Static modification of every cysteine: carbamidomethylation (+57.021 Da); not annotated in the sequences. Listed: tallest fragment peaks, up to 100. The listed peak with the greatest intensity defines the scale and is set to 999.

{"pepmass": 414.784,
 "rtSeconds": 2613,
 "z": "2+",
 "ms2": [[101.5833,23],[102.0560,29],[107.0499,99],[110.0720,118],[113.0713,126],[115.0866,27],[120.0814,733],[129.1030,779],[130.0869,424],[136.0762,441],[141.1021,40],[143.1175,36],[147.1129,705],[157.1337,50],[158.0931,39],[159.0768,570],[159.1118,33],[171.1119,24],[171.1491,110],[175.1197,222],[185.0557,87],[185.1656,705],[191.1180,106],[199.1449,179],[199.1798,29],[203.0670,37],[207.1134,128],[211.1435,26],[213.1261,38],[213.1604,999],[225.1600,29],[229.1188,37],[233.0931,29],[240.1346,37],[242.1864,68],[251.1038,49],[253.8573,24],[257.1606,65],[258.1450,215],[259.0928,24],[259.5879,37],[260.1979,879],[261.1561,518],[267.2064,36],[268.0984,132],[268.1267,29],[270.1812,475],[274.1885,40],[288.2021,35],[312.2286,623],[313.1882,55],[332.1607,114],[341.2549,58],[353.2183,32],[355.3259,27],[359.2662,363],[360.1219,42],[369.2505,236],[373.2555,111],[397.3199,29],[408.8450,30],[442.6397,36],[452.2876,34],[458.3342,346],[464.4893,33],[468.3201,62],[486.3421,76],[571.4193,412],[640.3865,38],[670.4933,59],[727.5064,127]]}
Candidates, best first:
1) TGVIVVLK - 99%
Modifications: none
Theoretical neutral mass: 827.5480 Da
Share of listed intensity explained: 51%
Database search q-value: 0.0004
Matched peaks: y1-H2O (129.10) | y1-NH3 (130.09) | y1 (147.11) | b2 (159.08) | b3-H2O (240.13) | y2-H2O (242.19) | b3 (258.15) | y2 (260.20) | int GVI (270.18) | int VIV (312.23) | y3-H2O (341.25) | b4-H2O (353.22) | y3 (359.27) | int GVIV (369.25) | b5-H2O (452.29) | y4 (458.33) | y5 (571.42) | y6 (670.49) | y7 (727.51)

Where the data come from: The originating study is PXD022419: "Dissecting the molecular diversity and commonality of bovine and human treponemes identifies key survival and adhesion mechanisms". Conditions of this sample: organism: Treponema sp. T19; material: cell pellet. Proteolysis was carried out with trypsin. Run on Q Exactive.